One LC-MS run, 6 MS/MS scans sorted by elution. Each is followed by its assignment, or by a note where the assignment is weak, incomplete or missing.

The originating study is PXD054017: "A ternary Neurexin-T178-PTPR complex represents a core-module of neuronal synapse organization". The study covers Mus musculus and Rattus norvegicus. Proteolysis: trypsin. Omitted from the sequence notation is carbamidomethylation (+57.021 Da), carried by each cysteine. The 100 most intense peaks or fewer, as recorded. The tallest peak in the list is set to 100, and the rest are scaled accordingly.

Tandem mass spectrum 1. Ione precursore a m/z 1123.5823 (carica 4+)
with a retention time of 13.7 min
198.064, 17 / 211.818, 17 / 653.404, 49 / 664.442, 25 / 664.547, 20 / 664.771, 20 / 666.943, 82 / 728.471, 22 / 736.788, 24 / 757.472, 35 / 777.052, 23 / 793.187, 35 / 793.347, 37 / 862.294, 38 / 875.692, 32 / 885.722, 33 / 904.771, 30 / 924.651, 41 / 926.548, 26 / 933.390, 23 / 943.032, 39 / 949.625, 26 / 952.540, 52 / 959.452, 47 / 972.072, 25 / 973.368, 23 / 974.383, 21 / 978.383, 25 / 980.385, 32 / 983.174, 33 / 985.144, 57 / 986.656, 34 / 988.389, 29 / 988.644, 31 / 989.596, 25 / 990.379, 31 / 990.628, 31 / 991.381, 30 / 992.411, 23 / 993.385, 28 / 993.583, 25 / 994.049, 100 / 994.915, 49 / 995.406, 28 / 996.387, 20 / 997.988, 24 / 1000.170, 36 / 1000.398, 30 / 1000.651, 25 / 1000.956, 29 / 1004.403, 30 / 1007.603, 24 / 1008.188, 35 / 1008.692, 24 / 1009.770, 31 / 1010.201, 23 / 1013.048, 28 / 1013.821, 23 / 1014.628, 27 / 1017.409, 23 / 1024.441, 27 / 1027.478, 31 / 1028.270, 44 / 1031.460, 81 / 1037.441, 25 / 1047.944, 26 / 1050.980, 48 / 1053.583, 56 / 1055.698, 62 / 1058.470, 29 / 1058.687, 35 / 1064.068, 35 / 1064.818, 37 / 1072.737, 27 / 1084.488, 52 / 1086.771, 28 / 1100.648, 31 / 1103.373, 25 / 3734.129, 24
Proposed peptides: no confident match

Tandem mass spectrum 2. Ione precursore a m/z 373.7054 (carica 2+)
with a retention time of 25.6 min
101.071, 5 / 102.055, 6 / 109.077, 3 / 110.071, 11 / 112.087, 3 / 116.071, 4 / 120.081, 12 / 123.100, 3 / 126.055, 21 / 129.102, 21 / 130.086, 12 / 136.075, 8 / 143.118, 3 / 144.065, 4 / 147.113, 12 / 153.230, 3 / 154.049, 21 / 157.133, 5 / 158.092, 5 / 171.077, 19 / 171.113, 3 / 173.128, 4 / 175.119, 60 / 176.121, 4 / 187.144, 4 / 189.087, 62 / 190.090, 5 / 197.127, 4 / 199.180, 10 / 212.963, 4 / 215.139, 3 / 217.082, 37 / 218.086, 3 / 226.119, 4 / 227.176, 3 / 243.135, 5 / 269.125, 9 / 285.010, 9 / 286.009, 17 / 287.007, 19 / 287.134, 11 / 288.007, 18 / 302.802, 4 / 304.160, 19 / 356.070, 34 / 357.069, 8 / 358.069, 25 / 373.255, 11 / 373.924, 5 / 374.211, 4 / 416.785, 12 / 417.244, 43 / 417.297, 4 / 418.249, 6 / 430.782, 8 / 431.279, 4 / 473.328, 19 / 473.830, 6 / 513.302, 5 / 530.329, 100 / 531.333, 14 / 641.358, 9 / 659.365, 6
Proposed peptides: unassigned

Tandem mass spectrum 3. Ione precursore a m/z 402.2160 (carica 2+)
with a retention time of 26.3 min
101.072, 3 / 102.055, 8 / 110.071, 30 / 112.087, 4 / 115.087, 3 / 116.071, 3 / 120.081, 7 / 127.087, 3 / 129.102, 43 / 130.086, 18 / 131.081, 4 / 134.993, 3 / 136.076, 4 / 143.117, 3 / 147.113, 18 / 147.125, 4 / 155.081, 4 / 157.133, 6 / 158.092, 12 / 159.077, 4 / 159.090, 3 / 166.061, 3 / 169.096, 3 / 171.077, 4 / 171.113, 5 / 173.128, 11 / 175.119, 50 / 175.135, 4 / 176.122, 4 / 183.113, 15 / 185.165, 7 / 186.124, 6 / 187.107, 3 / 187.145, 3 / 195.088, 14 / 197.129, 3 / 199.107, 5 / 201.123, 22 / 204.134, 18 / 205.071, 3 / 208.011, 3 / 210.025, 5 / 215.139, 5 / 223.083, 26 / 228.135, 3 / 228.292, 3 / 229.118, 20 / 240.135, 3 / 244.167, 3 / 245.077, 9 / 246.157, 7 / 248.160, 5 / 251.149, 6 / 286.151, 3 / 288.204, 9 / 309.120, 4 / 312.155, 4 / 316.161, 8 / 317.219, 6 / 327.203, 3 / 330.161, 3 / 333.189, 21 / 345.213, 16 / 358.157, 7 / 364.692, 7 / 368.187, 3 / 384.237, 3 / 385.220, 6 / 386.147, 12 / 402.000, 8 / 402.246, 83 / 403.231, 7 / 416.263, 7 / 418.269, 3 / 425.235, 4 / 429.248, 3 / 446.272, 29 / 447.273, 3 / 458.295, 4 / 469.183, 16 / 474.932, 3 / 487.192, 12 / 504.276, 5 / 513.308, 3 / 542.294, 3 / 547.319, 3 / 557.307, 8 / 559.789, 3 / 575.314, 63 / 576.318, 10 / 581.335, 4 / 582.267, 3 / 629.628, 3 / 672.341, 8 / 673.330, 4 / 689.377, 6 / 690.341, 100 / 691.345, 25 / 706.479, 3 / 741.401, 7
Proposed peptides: {"IDELSAR": "95%"}
Molecular formula: C33H58N10O13
Monoisotopic mass: 802.4185 Da
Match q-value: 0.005
Ions assigned: 690.34 (y6+), 575.31 (y5+), 175.12 (y1+), 446.27 (y4+), 691.35 (y6+ isotope), 201.12 (a2+), 333.19 (y3+), 229.12 (b2+), 158.09 (y1-NH3+), 576.32 (y5+ isotope), 245.08 (internal-DE), 102.06 (imm(E)), 316.16 (y3-NH3+), 557.31 (y5-H2O+), 246.16 (y2+), 358.16 (b3+), 112.09 (imm(R-NH3)), 131.08 (internal-SA-CO), 159.08 (internal-SA), 176.12 (y1+ isotope), 447.27 (y4+ isotope), 429.25 (y4-NH3+)

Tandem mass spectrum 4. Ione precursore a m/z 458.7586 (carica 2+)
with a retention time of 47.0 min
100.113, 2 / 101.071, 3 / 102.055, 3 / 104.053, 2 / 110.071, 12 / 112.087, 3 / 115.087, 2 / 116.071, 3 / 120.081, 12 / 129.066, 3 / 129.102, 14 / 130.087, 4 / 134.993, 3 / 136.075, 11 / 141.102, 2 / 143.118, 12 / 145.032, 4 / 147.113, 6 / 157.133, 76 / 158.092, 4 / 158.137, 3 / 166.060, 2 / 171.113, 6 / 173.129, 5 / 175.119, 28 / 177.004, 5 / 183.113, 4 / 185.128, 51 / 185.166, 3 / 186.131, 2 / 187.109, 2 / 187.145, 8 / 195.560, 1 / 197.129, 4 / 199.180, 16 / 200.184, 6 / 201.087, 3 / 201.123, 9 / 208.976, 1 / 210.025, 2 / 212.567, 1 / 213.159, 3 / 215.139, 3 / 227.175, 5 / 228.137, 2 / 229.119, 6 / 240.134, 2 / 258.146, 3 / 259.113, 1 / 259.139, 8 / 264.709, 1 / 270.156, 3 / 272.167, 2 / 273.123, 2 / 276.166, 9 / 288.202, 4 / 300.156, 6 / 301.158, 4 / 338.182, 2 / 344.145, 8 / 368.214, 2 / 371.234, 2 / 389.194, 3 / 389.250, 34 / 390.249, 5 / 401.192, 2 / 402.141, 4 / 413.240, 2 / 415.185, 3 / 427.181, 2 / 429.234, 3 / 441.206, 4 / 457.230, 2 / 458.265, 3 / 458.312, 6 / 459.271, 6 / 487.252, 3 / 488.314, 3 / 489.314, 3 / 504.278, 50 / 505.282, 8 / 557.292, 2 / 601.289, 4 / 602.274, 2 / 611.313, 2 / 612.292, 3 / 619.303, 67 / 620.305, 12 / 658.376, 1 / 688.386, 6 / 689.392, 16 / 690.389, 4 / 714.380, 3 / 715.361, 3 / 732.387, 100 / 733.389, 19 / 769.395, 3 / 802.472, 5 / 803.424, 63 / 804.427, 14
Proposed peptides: {"LADEVITR": "95%"}
Molecular formula: C39H69N11O14
Monoisotopic mass: 915.5025 Da
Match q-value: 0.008
Ions assigned: 732.39 (y6+), 157.13 (a2+), 803.42 (y7+), 185.13 (b2+), 389.25 (y3+), 175.12 (y1+), 733.39 (y6+ isotope), 804.43 (y7+ isotope), 201.12 (internal-EV-CO), 276.17 (y2+), 344.15 (internal-DEV), 259.14 (y2-NH3+), 187.15 (internal-IT-CO), 300.16 (b3+), 229.12 (internal-EV), 390.25 (y3+ isotope), 197.13 (internal-IT-H2O), 158.09 (y1-NH3+), 158.14 (a2+ isotope), 215.14 (internal-IT), 102.06 (imm(E)), 185.17 (internal-VI-CO), 213.16 (internal-VI), 488.31 (y4+), 715.36 (y6-NH3+), 714.38 (y6-H2O+), 112.09 (imm(R-NH3)), 186.13 (b2+ isotope), 457.23 (internal-DEVI)

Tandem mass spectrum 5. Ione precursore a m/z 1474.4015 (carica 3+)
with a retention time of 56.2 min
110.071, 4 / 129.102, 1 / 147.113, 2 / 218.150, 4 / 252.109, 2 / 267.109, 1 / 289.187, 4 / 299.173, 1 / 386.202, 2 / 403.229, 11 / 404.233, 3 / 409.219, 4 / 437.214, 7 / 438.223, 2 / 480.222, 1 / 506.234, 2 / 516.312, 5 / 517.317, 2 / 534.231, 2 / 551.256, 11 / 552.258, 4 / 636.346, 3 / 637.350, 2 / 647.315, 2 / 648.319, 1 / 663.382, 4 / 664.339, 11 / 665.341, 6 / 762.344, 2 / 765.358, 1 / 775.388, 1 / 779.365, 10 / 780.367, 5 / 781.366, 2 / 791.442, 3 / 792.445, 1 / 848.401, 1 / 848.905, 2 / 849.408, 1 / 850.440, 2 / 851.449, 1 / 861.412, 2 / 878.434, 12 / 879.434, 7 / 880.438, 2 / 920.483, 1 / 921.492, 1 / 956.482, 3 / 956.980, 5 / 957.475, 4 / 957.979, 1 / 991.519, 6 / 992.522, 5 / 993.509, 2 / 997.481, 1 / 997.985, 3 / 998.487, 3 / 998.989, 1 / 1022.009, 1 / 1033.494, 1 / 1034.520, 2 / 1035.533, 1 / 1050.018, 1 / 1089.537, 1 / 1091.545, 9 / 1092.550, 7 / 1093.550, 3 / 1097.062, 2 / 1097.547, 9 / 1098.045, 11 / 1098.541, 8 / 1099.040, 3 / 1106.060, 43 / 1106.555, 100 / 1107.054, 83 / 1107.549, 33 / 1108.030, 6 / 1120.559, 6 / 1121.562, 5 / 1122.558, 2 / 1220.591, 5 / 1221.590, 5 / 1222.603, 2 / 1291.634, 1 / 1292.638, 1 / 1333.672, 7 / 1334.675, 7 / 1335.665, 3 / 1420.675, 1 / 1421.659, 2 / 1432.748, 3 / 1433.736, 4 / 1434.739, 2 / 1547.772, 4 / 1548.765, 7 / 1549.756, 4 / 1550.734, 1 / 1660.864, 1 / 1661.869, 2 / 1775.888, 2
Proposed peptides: no peptide assigned

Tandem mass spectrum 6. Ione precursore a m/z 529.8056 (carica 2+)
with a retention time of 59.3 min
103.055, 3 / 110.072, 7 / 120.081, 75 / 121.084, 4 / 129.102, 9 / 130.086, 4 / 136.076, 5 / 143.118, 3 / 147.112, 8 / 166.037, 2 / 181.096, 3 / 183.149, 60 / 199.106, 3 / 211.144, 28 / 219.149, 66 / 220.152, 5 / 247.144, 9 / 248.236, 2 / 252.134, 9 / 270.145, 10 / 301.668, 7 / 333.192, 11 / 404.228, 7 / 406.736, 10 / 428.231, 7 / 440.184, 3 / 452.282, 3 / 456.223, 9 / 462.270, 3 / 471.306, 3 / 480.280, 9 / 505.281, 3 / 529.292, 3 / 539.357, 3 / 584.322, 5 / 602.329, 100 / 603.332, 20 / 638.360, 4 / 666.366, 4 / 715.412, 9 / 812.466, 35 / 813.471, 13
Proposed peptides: no reliable match